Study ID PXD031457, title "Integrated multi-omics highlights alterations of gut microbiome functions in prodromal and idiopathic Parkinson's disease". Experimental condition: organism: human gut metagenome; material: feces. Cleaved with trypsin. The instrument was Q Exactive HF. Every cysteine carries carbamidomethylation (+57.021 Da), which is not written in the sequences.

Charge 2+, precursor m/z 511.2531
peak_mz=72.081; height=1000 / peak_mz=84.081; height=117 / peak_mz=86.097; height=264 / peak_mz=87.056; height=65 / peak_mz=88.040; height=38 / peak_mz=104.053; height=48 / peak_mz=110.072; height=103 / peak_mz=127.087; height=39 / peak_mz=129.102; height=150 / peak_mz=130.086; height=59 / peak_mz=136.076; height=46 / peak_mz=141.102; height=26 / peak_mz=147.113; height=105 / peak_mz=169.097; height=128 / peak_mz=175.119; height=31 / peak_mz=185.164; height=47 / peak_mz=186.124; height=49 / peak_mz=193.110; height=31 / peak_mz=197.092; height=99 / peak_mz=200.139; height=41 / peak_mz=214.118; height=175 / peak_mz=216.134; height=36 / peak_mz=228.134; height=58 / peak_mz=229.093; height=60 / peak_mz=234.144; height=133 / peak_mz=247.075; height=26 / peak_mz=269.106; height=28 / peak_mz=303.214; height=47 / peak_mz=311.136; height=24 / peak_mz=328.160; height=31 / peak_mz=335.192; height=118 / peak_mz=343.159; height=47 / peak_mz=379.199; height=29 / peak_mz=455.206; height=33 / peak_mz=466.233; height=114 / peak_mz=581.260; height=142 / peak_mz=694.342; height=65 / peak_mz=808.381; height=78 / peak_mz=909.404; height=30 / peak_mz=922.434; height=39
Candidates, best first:
1. VNNLDMTSK (prob. 0.99)
Theoretical neutral mass: 1020.4910 Da
Error: +0.6 ppm
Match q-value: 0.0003
Residues whose order the peaks leave open: none
Annotation: 72.081 immonium V | 84.081 immonium K-NH3 | 86.097 immonium L/I | 87.056 immonium N | 88.040 immonium D | 104.053 immonium M | 129.102 y1-H2O | 130.086 y1-NH3 | 147.113 y1 | 186.124 a2 | 197.092 b2-NH3 | 200.139 NL-CO internal | 214.118 b2 | 216.134 y2-H2O | 228.134 NL internal | 229.093 NN internal | 234.144 y2 | 247.075 DM internal | 311.136 b3-NH3 | 328.160 b3 | 335.192 y3 | 343.159 NLD internal | 466.233 y4 | 581.260 y5 | 694.342 y6 | 808.381 y7 | 922.434 y8